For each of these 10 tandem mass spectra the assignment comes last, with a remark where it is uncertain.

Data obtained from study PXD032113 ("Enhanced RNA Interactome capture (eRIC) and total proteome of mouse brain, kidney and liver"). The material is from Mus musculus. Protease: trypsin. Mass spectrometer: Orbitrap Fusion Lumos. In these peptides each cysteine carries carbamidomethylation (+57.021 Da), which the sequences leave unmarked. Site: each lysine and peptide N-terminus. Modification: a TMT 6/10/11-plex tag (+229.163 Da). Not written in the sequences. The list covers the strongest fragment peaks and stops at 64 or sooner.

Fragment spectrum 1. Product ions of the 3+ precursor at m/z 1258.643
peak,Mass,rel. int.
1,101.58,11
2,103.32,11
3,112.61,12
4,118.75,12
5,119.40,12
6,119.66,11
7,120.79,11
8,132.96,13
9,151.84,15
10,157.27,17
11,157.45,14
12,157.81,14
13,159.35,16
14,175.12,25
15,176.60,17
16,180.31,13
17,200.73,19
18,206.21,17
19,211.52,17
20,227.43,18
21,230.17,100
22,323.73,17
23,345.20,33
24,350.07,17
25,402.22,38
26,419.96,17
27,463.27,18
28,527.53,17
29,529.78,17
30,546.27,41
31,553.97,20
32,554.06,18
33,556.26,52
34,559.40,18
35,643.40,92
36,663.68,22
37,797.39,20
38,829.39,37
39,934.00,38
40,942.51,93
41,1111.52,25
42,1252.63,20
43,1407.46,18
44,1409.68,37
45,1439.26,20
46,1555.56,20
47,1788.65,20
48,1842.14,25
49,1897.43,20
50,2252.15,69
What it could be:
1. GDSGP(ox)P(ox)GPQGLQGIP(ox)GTGGPP(ox)GENGKP(ox)GEP(ox)GPK 35%
2. other 65%
Peak annotations:
230.17 → tag ion
402.22 → b2
546.27 → b4
643.40 → y4
829.39 → b7
934.00 → y14 2+
942.51 → y7
1111.52 → b10
1252.63 → precursor-H2O 3+
1409.68 → b13
2252.15 → y19

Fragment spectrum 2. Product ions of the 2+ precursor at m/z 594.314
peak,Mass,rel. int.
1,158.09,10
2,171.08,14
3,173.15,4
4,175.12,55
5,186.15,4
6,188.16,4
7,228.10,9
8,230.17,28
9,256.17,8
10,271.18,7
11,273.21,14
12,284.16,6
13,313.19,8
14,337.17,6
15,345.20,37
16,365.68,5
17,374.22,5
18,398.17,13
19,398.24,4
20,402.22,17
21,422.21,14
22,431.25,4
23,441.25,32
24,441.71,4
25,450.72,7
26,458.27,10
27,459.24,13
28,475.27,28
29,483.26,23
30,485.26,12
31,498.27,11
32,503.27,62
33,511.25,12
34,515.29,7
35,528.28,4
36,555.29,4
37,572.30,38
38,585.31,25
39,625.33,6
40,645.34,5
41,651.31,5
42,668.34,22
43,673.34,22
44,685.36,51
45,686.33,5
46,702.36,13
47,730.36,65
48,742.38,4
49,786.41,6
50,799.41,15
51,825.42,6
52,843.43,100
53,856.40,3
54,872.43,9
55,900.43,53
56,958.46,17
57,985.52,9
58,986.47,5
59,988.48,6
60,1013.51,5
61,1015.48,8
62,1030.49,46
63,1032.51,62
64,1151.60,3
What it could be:
1. DGTP(ox)GGP(ox)GIR 75%
2. other 25%
Peak annotations:
158.09 → y1-NH3
171.08 → int. P(ox)G
175.12 → y1
228.10 → int. P(ox)GG
230.17 → tag ion
271.18 → y2-NH3
284.16 → int. P(ox)GI
345.20 → b1
374.22 → a2
398.17 → int. P(ox)GGP(ox)G
402.22 → b2
441.25 → y4-NH3
458.27 → y4
475.27 → a3
485.26 → b3-H2O
498.27 → y5-NH3
503.27 → b3
511.25 → int. P(ox)GGP(ox)GI
515.29 → y5
555.29 → y6-NH3
585.31 → precursor-H2O 2+
645.34 → a5
668.34 → y7-NH3
673.34 → b5
685.36 → y7
702.36 → a6
730.36 → b6
786.41 → y8
825.42 → y9-H2O
843.43 → y9
872.43 → a8
900.43 → b8
985.52 → a9
1013.51 → b9

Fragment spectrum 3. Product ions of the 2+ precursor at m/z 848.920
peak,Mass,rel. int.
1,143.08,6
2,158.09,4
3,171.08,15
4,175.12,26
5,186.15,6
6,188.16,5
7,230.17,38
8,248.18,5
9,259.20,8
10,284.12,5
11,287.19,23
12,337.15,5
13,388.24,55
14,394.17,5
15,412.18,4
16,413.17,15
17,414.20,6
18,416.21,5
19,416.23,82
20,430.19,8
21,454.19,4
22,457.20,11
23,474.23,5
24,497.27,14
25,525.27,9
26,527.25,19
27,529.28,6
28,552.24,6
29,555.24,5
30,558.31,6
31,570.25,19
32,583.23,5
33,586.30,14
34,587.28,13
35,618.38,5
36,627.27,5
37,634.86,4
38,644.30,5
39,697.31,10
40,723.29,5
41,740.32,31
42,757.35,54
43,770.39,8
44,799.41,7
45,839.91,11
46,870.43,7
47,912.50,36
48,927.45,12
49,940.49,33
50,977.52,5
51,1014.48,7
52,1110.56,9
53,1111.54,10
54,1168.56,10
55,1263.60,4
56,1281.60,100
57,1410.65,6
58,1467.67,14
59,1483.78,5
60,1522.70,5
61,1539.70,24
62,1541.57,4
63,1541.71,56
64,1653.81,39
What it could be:
1. GEP(ox)GPSGLP(ox)GP(ox)P(ox)GER 75%
2. other 25%
Peak annotations:
143.08 → int. P(ox)G-CO
158.09 → y1-NH3
171.08 → int. P(ox)G
175.12 → y1
230.17 → tag ion
259.20 → a1
284.12 → int. P(ox)GP(ox)
287.19 → b1
388.24 → a2
412.18 → int. P(ox)GPSG
413.17 → int. P(ox)P(ox)GE
416.23 → b2
454.19 → int. P(ox)GP(ox)P(ox)G
457.20 → y4-NH3
474.23 → y4
525.27 → int. P(ox)GPSGL
529.28 → b3
558.31 → a4
570.25 → y5-NH3
583.23 → int. P(ox)GP(ox)P(ox)GE
586.30 → b4
587.28 → y5
627.27 → y6-NH3
644.30 → y6
697.31 → y14-NH3 2+
740.32 → y7-NH3
757.35 → y7
770.39 → b6
839.91 → precursor-H2O 2+
870.43 → y8
912.50 → a8
927.45 → y9
940.49 → b8
1014.48 → y10
1110.56 → b10
1111.54 → y11
1168.56 → y12
1263.60 → y13-H2O
1281.60 → y13
1410.65 → y14

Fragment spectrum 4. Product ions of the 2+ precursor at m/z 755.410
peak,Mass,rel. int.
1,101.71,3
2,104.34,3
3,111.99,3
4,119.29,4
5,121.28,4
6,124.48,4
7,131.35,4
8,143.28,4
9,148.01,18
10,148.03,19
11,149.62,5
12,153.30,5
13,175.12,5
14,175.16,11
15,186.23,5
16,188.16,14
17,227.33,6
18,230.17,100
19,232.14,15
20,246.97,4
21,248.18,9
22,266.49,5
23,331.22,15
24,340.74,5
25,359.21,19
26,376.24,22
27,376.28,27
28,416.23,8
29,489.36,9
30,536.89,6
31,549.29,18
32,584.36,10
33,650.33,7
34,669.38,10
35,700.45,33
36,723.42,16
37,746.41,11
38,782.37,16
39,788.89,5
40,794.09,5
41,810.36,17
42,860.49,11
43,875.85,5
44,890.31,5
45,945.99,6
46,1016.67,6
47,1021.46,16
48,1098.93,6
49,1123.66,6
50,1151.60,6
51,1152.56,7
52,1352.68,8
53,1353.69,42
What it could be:
1. EW(kyn)TCPNLK 90%
Bonds covered: 6 of 7
Peak annotations:
230.17 → tag ion
331.22 → a1
359.21 → b1
376.28 → y1
489.36 → y2
549.29 → b2
650.33 → b3
700.45 → y4
746.41 → precursor-H2O 2+
782.37 → a4
810.36 → b4
860.49 → y5
1021.46 → b6
1151.60 → y7

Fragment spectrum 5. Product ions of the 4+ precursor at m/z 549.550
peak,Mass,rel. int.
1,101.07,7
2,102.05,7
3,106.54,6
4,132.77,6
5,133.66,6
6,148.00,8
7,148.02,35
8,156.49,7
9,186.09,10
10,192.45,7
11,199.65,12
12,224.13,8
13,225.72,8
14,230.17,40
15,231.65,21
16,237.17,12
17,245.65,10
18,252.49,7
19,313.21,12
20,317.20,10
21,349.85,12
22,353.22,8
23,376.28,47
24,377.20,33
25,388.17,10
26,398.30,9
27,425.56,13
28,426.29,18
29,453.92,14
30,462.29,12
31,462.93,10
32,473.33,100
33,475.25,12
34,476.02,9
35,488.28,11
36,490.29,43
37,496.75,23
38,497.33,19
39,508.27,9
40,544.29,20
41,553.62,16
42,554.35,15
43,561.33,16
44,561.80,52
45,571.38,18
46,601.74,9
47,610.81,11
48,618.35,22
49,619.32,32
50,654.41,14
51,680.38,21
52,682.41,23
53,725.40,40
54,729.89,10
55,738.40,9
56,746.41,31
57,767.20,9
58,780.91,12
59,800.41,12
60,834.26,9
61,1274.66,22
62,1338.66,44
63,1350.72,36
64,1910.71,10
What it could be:
1. M(ox)IAGQVLDINLAAEPK and a calcium ion in place of two protons (+37.947 Da), position not fixed by the fragments 90%
Protein: Heterogeneous nuclear ribonucleoproteins C1/C2 (Hnrnpc, Q9Z204)
Peak annotations:
101.07 → immonium Q
102.05 → immonium E
186.09 → int. GQ
230.17 → tag ion
237.17 → y2 2+
376.28 → y1
377.20 → b1
426.29 → b2-CH4SO
462.29 → a2
473.33 → y2
490.29 → b2
497.33 → b3-CH4SO
554.35 → b4-CH4SO
561.33 → b3
610.81 → y9-NH3 2+
618.35 → b4
619.32 → y9 2+
682.41 → b5-CH4SO
725.40 → y11 2+
746.41 → b5
780.91 → y12-NH3 2+
1274.66 → b10-CH4SO
1338.66 → b10
1350.72 → y10

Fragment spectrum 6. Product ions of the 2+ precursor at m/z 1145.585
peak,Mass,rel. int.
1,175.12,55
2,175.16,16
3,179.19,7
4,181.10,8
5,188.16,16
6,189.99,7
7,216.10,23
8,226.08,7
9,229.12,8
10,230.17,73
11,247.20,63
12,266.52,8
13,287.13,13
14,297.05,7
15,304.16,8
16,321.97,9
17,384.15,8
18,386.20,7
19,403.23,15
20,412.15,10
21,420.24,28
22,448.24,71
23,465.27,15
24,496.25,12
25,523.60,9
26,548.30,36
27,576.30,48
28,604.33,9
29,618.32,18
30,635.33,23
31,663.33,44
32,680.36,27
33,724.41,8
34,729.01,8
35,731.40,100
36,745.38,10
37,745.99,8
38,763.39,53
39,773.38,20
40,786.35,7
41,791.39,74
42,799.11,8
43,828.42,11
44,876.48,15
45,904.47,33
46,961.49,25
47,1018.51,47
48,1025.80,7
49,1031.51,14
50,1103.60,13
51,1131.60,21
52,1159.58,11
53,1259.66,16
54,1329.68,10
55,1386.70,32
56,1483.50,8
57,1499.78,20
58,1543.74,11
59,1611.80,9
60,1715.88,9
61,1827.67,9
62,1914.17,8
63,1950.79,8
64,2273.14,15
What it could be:
1. W(diox)QSQLGGLQGQDLSQVER 90%
Bonds covered: 14 of 17
Protein: Laminin subunit alpha-5 (Lama5, Q61001)
Peak annotations:
175.12 → y1
216.10 → int. QS
229.12 → int. DL
230.17 → tag ion
287.13 → y2-NH3
304.16 → y2
386.20 → y3-NH3
403.23 → y3
420.24 → a1
448.24 → b1
548.30 → a2
576.30 → b2
618.32 → y5
635.33 → a3
663.33 → b3
731.40 → y6
763.39 → a4
773.38 → b4-H2O
791.39 → b4
828.42 → y7-H2O
876.48 → a5
904.47 → b5
961.49 → b6
1018.51 → b7
1031.51 → y9
1103.60 → a8
1131.60 → b8
1159.58 → y10
1259.66 → b9
1329.68 → y12
1386.70 → y13
1499.78 → y14

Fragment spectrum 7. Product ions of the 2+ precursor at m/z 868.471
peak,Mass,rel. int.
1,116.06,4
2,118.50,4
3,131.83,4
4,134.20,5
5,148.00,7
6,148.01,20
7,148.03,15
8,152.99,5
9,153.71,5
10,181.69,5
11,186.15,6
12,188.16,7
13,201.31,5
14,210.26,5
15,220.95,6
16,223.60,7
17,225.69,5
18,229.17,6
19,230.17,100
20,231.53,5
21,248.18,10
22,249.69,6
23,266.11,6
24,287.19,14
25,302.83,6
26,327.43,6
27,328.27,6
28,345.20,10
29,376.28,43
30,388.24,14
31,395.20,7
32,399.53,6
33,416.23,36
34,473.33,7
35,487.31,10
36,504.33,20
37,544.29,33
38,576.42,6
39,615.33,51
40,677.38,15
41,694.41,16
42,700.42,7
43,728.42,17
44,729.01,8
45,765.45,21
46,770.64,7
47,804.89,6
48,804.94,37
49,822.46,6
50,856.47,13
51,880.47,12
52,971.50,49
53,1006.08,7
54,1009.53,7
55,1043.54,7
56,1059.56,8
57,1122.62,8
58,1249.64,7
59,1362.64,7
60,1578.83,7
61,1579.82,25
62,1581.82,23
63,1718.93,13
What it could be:
1. GEQALQDAW(kyn)QK 90%
Bonds covered: 10 of 10
Peak annotations:
230.17 → tag ion
287.19 → b1
376.28 → y1
388.24 → a2
416.23 → b2
487.31 → y2-NH3
504.33 → y2
544.29 → b3
615.33 → b4
677.38 → y3-NH3
694.41 → y3
700.42 → a5
728.42 → b5
765.45 → y4
856.47 → b6
880.47 → y5
971.50 → b7

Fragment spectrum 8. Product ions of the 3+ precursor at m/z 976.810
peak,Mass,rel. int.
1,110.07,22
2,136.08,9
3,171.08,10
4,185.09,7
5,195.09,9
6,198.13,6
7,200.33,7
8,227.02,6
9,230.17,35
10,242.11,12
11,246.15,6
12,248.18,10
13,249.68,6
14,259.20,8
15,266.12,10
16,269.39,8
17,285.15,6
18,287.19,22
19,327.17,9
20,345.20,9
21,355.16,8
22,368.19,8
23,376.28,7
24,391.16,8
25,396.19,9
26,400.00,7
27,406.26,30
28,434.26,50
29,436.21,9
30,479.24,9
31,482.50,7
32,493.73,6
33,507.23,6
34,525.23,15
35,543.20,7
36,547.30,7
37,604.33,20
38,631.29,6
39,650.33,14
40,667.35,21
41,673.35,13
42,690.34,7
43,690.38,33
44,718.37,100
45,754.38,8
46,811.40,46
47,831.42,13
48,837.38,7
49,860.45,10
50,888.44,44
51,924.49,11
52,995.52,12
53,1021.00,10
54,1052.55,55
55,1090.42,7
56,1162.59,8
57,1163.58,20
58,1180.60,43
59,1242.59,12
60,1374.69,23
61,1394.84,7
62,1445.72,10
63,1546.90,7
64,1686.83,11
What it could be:
1. GFP(ox)GNP(ox)GPP(ox)GSP(ox)GAAGHQGAIGSP(ox)GPAGPR 55%
2. GFP(ox)GNP(ox)GPP(ox)GSP(ox)GAAGHQGAIGSPGPAGP(ox)R 10%
3. other 35%
Peak annotations for the first candidate:
110.07 → immonium H
171.08 → int. P(ox)G
195.09 → int. GH
230.17 → tag ion
242.11 → int. P(ox)GA
259.20 → a1
266.12 → int. HQ
287.19 → b1
355.16 → int. PP(ox)GS
396.19 → int. P(ox)GPAG
406.26 → a2
434.26 → b2
507.23 → int. P(ox)GAAGH
525.23 → int. P(ox)GPP(ox)GS
547.30 → b3
604.33 → b4
650.33 → y7-NH3
667.35 → y7
690.38 → a5
718.37 → b5
754.38 → y8
811.40 → y9
831.42 → b6
860.45 → a7
888.44 → b7
924.49 → y10
995.52 → y11
1021.00 → y23 2+
1052.55 → y12
1162.59 → y13-H2O
1163.58 → y13-NH3
1180.60 → y13
1242.59 → b11
1374.69 → y15
1445.72 → y16
1686.83 → y19

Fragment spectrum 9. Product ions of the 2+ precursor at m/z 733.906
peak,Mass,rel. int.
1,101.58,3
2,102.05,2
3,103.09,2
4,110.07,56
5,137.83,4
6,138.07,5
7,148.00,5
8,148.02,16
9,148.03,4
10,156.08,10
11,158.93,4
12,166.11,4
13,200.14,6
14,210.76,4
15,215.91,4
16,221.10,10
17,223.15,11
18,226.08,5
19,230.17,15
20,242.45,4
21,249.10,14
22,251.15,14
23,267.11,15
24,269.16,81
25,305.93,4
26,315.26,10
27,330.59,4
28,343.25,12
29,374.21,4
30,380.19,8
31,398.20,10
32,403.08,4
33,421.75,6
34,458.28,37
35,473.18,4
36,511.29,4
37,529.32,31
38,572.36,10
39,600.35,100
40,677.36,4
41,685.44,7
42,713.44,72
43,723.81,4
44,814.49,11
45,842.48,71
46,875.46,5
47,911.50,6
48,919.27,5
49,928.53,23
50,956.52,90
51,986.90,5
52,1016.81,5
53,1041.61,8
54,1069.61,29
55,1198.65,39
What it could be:
1. LDAAIENIEHL 99%
Bonds covered: 9 of 10
Protein: Leucine-rich PPR motif-containing protein, mitochondrial (Lrpprc, Q6PB66)
Peak annotations:
102.05 → immonium E
110.07 → immonium H
230.17 → tag ion
249.10 → int. EH-H2O
251.15 → y2-H2O
267.11 → int. EH
269.16 → y2
315.26 → a1
343.25 → b1
380.19 → y3-H2O
398.20 → y3
458.28 → b2
511.29 → y4
529.32 → b3
572.36 → a4
600.35 → b4
685.44 → a5
713.44 → b5
814.49 → a6
842.48 → b6
928.53 → a7
956.52 → b7
1041.61 → a8
1069.61 → b8
1198.65 → b9

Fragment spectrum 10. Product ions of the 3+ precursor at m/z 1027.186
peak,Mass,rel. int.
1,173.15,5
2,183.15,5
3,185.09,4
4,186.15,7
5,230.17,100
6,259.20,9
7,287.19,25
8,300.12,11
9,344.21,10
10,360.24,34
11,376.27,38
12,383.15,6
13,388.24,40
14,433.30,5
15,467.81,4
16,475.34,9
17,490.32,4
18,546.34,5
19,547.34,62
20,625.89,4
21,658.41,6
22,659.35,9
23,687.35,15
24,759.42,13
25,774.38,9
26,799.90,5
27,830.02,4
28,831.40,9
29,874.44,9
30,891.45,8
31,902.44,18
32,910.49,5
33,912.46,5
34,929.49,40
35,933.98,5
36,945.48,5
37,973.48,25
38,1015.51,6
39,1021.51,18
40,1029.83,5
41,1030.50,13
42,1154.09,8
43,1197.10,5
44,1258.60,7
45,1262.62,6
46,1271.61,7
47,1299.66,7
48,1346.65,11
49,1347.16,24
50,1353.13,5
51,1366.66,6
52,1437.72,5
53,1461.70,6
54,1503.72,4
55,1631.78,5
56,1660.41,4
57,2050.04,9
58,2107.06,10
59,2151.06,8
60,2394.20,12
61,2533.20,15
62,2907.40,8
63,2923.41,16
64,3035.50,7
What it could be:
1. GTP(ox)GESGAAGPSGPIGSRGPSGAP(ox)GPDGNK 70%
2. other 30%
Peak annotations:
185.09 → int. PS
230.17 → tag ion
259.20 → a1
287.19 → b1
300.12 → int. P(ox)GE
360.24 → a2
376.27 → y1
383.15 → int. P(ox)GPD
388.24 → b2
490.32 → y2
547.34 → y3
659.35 → a5
687.35 → b5
759.42 → y5
774.38 → b6
799.90 → y15 2+
831.40 → b7
874.44 → a8
891.45 → b18 2+
902.44 → b8
912.46 → y7-NH3
929.49 → y7
945.48 → a9
973.48 → b9
1021.51 → precursor-NH3 3+
1030.50 → b10
1197.10 → y25 2+
1258.60 → b27-NH3 2+
1271.61 → b13
1346.65 → y28 2+
1347.16 → y28 2+ isotope
1437.72 → y13-NH3
2050.04 → y20
2107.06 → y21
2151.06 → b23
2533.20 → b27